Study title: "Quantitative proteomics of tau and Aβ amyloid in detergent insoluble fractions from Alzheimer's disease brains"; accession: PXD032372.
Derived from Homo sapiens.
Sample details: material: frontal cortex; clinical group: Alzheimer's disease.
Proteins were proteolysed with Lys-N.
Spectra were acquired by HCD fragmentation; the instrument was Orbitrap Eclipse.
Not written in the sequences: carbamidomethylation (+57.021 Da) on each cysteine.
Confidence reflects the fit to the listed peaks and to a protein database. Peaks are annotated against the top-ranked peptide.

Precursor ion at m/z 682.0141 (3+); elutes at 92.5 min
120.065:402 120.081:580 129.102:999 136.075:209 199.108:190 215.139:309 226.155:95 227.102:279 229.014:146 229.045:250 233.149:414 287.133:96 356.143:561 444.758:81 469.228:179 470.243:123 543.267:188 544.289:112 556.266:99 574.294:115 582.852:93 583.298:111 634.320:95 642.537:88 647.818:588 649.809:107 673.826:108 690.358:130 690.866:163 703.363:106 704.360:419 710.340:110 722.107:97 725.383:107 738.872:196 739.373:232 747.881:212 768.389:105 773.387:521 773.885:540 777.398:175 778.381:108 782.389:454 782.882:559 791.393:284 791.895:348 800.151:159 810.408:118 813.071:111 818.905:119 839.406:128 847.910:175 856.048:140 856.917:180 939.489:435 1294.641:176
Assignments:
mz,ion
120.065,y1
233.149,y2
939.489,b8
470.243,b8 2+
583.298,b10 2+
1294.641,b11
647.818,b11 2+
704.360,b12 2+
747.881,b13 2+
791.393,b14 2+
856.917,b15 2+
215.139,y2-H2O
574.294,b10-H2O 2+
738.872,b13-H2O 2+
739.373,b13-NH3 2+
782.389,b14-H2O 2+
782.882,b14-NH3 2+
847.910,b15-H2O 2+
199.108,internal PE-CO
227.102,internal PE
356.143,internal PEE
469.228,internal PEEI
120.081,imm F
791.895,b14 2+ isotope
Candidates, best first: {"KGETKTFFPEEISSMVLT": "confident"}
Modifications: none
Theoretical neutral mass: 2043.0234 Da
Precursor error: -1.5 ppm
Explained intensity: 57%
From protein: Heat shock-related 70 kDa protein 2 (HSPA2, P54652)
Location: 109-126
Organism: Homo sapiens
Neutral mass: 2043.020 Da
Residues the ladder does not order: K1-F8, P9-E10